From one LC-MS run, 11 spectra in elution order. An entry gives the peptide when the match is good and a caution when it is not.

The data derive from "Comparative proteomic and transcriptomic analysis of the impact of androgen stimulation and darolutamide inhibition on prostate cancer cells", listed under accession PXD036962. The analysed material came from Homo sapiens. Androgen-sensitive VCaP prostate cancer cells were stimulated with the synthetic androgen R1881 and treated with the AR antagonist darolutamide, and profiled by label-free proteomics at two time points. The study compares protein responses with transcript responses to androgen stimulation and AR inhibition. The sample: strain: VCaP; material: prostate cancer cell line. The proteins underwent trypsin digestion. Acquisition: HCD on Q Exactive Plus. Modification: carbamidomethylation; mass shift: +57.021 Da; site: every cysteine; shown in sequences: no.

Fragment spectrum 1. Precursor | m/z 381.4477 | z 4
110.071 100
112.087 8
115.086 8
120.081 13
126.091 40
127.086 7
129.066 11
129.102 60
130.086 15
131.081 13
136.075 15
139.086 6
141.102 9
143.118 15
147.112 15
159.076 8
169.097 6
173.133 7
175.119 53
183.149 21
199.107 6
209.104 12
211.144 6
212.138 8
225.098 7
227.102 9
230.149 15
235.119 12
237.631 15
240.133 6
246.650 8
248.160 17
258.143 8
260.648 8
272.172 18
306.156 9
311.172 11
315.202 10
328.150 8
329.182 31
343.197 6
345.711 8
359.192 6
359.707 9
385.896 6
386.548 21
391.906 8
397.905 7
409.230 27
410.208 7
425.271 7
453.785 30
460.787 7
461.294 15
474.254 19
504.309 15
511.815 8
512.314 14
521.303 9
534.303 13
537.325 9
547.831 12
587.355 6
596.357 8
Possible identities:
1. PLTAHSPHAHPETK 0.99
Elemental formula: C67H103N21O20
Error: -4.7 ppm
Bonds covered: 7 of 13
Order not shown by the fragments: P1-L2, T3-H5, S6-P7, H8-A9, P11-E12
Annotation: 110.071 imm. H, 129.102 y1-H2O, 130.086 y1-NH3, 147.112 y1, 183.149 a2, 211.144 b2, 230.149 y2-H2O, 237.631 y4²⁺, 248.160 y2, 260.648 b5²⁺, 306.156 y5²⁺, 328.150 int. PET, 359.192 y3-H2O, 410.208 y7²⁺, 474.254 y4

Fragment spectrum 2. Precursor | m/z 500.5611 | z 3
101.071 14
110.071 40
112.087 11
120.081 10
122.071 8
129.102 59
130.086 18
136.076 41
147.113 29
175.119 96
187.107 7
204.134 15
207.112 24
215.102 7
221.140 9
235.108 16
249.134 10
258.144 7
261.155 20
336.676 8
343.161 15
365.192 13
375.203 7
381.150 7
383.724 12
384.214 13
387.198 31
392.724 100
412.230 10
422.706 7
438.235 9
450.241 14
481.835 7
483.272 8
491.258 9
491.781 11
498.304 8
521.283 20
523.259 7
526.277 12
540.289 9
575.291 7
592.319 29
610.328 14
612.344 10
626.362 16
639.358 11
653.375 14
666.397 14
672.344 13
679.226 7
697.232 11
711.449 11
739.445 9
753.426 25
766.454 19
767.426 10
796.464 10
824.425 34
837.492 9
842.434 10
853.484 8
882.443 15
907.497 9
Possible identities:
1. [Formyl]-NTHCSSLPHYQK 0.35
Annotation: 101.071 imm. Q, 110.071 imm. H, 129.102 y1-H2O, 130.086 y1-NH3, 136.076 imm. Y, 147.113 y1, 258.144 y2-NH3, 336.676 y5²⁺, 381.150 b3, 438.235 y3, 575.291 y4, 672.344 y5, 697.232 b6-H2O

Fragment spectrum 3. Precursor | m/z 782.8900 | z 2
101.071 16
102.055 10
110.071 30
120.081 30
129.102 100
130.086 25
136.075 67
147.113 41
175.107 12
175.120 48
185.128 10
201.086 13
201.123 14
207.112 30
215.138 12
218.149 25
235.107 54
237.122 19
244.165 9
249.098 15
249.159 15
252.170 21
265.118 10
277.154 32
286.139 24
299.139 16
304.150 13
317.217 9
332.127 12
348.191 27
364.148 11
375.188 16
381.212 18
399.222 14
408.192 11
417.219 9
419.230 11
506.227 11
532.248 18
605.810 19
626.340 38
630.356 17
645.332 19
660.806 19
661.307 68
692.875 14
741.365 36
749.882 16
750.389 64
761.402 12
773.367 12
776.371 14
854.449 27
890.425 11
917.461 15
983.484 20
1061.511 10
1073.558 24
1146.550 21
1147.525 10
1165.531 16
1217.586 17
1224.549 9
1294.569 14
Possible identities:
1. AYIAYELN[Deamidated]SVQHR 0.99
Elemental formula: C70H105N19O22
Error: -1.7 ppm
Bonds covered: 8 of 12
Order not shown by the fragments: A1-Y2, S9-H12
Annotation: 101.071 imm. Q, 102.055 imm. E, 110.071 imm. H, 136.075 imm. Y, 175.120 y1, 207.112 a2, 235.107 b2, 348.191 b3, 364.148 int. AYE, 419.230 b4, 626.340 y5, 741.365 y6, 854.449 y7, 983.484 y8, 1146.550 y9, 1217.586 y10

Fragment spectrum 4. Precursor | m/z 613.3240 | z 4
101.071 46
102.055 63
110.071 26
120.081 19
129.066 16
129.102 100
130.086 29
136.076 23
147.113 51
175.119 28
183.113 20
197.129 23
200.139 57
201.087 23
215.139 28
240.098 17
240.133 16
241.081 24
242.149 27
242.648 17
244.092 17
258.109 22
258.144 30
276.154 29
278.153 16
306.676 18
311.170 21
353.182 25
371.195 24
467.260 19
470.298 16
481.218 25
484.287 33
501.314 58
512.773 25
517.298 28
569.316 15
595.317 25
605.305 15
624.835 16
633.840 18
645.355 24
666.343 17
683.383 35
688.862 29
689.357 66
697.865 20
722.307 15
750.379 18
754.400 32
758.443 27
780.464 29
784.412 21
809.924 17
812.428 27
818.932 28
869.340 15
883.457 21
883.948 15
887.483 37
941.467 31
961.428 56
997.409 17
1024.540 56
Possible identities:
1. KLNQQAEELQEIHEIQLQEK via the M+2 peak 0.99
Elemental formula: C105H174N30O37
Bonds covered: 15 of 19
Order not shown by the fragments: K1-Q4, L17-Q18
Annotation: 101.071 imm. Q, 102.055 imm. E, 110.071 imm. H, 129.102 y1-H2O, 130.086 y1-NH3, 147.113 y1, 201.087 int. AE, 240.098 int. QE-H2O, 242.149 int. LQ, 242.648 b4²⁺, 258.109 int. QE, 258.144 y2-H2O, 276.154 y2, 306.676 b5²⁺, 353.182 int. ELQ-H2O, 371.195 int. ELQ, 467.260 b4-NH3, 484.287 b4, 512.773 y8²⁺, 517.298 y4, 569.316 y9²⁺, 595.317 b5-NH3, 624.835 y10-H2O²⁺, 633.840 y10²⁺, 645.355 y5, 683.383 b6, 688.862 y11-H2O²⁺, 689.357 y11-NH3²⁺, 697.865 y11²⁺, 754.400 y12²⁺, 758.443 y6, 809.924 y13-H2O²⁺, 812.428 b7, 818.932 y13²⁺, 883.457 y14²⁺, 887.483 y7, 941.467 b8, 1024.540 y8

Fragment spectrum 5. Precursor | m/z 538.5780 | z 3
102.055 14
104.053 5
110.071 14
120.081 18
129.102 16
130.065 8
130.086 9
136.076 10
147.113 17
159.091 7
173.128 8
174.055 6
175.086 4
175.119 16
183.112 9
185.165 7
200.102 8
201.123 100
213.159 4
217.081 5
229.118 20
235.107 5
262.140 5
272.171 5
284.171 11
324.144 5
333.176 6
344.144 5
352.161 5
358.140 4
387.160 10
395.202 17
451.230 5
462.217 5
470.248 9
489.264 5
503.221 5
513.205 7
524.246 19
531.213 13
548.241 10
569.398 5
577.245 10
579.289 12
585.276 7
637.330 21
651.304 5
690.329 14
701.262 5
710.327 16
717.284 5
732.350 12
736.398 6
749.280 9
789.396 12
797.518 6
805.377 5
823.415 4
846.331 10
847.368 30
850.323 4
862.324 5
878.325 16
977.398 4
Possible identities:
1. RDDGSW[Dioxidation]EVIEGYR 0.90
Elemental formula: C68H100N20O26
Error: +0.3 ppm
Bonds covered: 8 of 12
Order not shown by the fragments: R1-D3, G4-S5, G11-Y12
Annotation: 102.055 imm. E, 136.076 imm. Y, 159.091 imm. W, 175.119 y1, 387.160 b3, 395.202 y3, 503.221 a5, 513.205 b5-H2O, 524.246 y4, 531.213 b5, 637.330 y5, 736.398 y6, 749.280 b6, 878.325 b7, 977.398 b8

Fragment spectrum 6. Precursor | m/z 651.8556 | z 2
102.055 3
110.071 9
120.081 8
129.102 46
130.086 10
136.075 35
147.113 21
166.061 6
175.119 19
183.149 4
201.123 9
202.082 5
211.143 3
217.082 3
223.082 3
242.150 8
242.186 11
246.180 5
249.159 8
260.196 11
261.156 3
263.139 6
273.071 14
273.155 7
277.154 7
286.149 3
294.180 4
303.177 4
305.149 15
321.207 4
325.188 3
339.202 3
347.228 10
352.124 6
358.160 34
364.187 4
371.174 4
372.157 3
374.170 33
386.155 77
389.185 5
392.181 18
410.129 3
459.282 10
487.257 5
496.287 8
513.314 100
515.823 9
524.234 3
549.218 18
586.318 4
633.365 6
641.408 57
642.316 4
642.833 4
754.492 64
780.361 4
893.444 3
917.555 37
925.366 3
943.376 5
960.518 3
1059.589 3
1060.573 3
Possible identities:
1. [Formyl]-EDLYLKPIQR 0.90
Elemental formula: C59H95N15O18
Error: -1.0 ppm
Bonds covered: 7 of 9
Order not shown by the fragments: E1-D2, P7-I8
Annotation: 102.055 imm. E, 136.075 imm. Y, 175.119 y1, 183.149 int. PI-CO, 211.143 int. PI, 242.150 int. IQ, 242.186 int. LK, 249.159 int. LY-CO, 273.071 b2, 277.154 int. LY, 286.149 y2-NH3, 303.177 y2, 321.207 y5²⁺, 339.202 int. PIQ, 358.160 a3, 386.155 b3, 392.181 int. DLY, 459.282 y7²⁺, 496.287 y4-NH3, 513.314 y4, 515.823 y8²⁺, 549.218 b4, 641.408 y5, 754.492 y6, 917.555 y7

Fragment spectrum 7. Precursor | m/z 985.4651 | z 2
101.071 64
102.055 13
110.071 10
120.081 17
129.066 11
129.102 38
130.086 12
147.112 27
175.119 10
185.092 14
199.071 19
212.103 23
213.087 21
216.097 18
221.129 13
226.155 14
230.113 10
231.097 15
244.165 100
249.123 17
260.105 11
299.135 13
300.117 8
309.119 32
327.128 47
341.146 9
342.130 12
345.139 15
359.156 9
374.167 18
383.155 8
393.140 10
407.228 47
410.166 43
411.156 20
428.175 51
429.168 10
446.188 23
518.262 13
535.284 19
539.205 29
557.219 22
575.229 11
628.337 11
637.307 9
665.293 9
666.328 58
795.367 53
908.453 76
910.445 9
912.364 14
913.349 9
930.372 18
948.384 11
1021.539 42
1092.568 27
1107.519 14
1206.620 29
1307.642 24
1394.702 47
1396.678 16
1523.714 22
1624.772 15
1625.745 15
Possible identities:
1. ESQTESTNAILEMQYPK via the M+1 peak 0.99
Elemental formula: C83H133N21O32S
Bonds covered: 14 of 16
Order not shown by the fragments: E1-Q3
Annotation: 101.071 imm. Q, 102.055 a1, 129.102 y1-H2O, 130.086 y1-NH3, 147.112 y1, 199.071 b2-H2O, 212.103 int. QT-H2O, 213.087 int. TE-H2O, 216.097 int. SQ, 226.155 y2-H2O, 230.113 int. QT, 231.097 int. TE, 244.165 y2, 260.105 int. MQ, 327.128 b3-H2O, 341.146 int. QTE-H2O, 345.139 b3, 359.156 int. QTE, 374.167 int. STNA, 407.228 y3, 428.175 b4-H2O, 429.168 b4-NH3, 446.188 b4, 518.262 y4-NH3, 535.284 y4, 557.219 b5-H2O, 575.229 b5, 666.328 y5, 795.367 y6, 908.453 y7, 930.372 b9-H2O, 948.384 b9, 1021.539 y8, 1092.568 y9, 1206.620 y10, 1307.642 y11, 1394.702 y12, 1523.714 y13, 1624.772 y14

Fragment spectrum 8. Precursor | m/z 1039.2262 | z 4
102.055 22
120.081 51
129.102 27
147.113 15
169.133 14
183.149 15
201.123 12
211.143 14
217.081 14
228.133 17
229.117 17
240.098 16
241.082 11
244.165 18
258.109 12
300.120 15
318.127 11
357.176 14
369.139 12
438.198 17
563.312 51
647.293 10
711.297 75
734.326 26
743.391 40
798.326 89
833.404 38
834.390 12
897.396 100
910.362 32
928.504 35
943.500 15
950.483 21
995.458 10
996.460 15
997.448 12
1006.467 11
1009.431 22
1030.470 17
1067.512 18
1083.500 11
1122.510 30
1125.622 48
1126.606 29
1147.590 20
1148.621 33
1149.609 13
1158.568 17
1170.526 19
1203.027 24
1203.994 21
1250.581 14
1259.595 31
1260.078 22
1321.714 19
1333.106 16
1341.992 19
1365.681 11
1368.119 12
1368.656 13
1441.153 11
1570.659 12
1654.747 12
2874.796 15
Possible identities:
1. ELKEQAQQAGLDDEVPHGQESDLFSETSSVVSGSEM[Oxidation]SGK via the M+2 peak 0.85
Elemental formula: C171H271N47O71S
Bonds covered: 13 of 38
Order not shown by the fragments: L2-D22, S25-E26, G33-E35, M36-G38
Annotation: 102.055 a1, 120.081 imm. F, 129.102 y1-H2O, 147.113 y1, 300.120 int. SET-H2O, 318.127 int. SET, 357.176 int. AGLD, 438.198 y4, 647.293 y7-CH4SO, 711.297 y7, 734.326 y8-CH4SO, 798.326 y8, 897.396 y9, 996.460 y10, 1006.467 y38⁴⁺, 1083.500 y11, 1170.526 y12, 1203.027 b22²⁺, 1250.581 b23-H2O²⁺, 1259.595 b23²⁺, 1333.106 b24²⁺, 1368.119 b25-NH3²⁺, 1441.153 b26²⁺, 1654.747 y32-NH3²⁺

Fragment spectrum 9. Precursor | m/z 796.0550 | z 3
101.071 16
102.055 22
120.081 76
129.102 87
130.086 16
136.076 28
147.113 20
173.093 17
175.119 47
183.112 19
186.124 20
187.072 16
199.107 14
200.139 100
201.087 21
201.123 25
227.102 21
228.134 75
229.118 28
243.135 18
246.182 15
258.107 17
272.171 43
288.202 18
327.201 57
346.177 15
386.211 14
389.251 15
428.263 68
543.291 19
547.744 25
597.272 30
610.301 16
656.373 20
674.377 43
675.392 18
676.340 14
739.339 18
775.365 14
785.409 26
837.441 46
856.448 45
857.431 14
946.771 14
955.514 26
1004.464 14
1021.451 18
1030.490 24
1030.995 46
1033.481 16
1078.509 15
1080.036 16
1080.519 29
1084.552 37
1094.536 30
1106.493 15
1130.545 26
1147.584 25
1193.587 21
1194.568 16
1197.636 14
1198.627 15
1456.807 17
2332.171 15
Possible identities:
1. SKHN[Deamidated]GVDPEEVVEQYGIDTIR 0.80
Annotation: 101.071 imm. Q, 102.055 imm. E, 136.076 imm. Y, 175.119 y1, 186.124 y3-H2O²⁺, 199.107 b2-NH3, 288.202 y2, 389.251 y3, 547.744 b10²⁺, 597.272 b11²⁺, 656.373 y6-H2O, 674.377 y6, 739.339 b7, 775.365 b14²⁺, 837.441 y7, 1094.536 y9

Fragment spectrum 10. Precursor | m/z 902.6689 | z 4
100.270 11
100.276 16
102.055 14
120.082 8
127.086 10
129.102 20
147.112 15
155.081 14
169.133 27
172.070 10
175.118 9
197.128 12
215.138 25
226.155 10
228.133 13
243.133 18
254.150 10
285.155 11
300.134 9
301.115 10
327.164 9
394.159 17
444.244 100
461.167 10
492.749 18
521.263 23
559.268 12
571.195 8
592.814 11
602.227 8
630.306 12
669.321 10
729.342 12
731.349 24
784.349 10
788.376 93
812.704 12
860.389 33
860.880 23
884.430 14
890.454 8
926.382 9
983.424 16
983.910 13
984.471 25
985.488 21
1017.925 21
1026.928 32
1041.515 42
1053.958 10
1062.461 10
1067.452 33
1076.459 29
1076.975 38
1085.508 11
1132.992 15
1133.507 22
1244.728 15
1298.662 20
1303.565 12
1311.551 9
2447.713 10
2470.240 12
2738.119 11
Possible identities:
1. KSEEEPTREELEFDMDSVINGEGPVGTADPAEK via the M+2 peak 0.80
2. KSEEEPTREELEFDMDSVIN[Deamidated]GEGPVGTADPAEK via the M+1 peak 0.10
Annotation, assuming the first: 102.055 imm. E, 120.082 imm. F, 127.086 int. GP-CO, 129.102 y1-H2O, 147.112 y1, 155.081 int. GP, 169.133 int. PV-CO, 172.070 int. NG, 197.128 int. PV, 215.138 int. EL-CO, 228.133 int. IN, 243.133 int. EL, 254.150 int. GPV, 285.155 int. ING, 301.115 int. NGE, 327.164 b3-H2O, 444.244 y4, 492.749 y10²⁺, 521.263 y11²⁺, 559.268 y5, 630.306 y6, 729.342 b12²⁺, 731.349 y7, 784.349 b7-NH3, 788.376 y8, 812.704 b21³⁺, 860.389 b14²⁺, 983.424 b16²⁺, 1017.925 b17-H2O²⁺, 1026.928 b17²⁺, 1041.515 y11, 1067.452 b18-H2O²⁺, 1076.459 b18²⁺

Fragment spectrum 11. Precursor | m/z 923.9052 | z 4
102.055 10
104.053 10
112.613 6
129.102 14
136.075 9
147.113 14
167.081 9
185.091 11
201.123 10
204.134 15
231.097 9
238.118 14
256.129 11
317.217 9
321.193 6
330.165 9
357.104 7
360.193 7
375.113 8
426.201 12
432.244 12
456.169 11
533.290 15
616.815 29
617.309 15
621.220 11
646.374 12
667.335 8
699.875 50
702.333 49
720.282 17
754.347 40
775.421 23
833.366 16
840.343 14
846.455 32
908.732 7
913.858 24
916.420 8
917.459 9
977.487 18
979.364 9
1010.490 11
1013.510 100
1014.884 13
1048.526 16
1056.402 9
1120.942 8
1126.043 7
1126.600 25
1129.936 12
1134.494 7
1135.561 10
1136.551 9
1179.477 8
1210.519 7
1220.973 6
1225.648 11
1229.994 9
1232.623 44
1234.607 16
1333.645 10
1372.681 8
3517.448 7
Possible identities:
1. KGADHSSAPPADGDDEEM[Oxidation]MATEVTPSAMAELTDLGK via the M+2 peak 0.95
Elemental formula: C150H240N40O62S3
Bonds covered: 20 of 35
Order not shown by the fragments: K1-A8, P10-E17, T21-E22
Annotation: 102.055 imm. E, 104.053 imm. M, 129.102 y1-H2O, 147.113 y1, 167.081 int. PS-H2O, 185.091 int. PS, 201.123 int. VT, 204.134 y2, 231.097 int. TE, 238.118 int. SAP-H2O, 256.129 int. SAP, 317.217 y3, 330.165 int. TEV, 426.201 b9²⁺, 432.244 y4, 456.169 int. PADGD, 533.290 y5, 616.815 y12²⁺, 646.374 y6, 667.335 y13²⁺, 754.347 b8, 775.421 y7, 840.343 b17²⁺, 846.455 y8, 913.858 b18²⁺, 977.487 y9, 979.364 b19²⁺, 1014.884 b20²⁺, 1048.526 y10, 1056.402 b21-H2O²⁺, 1120.942 b22-H2O²⁺, 1129.936 b22²⁺, 1135.561 y11, 1179.477 b23²⁺, 1220.973 b24-H2O²⁺, 1229.994 b24²⁺, 1232.623 y12, 1333.645 y13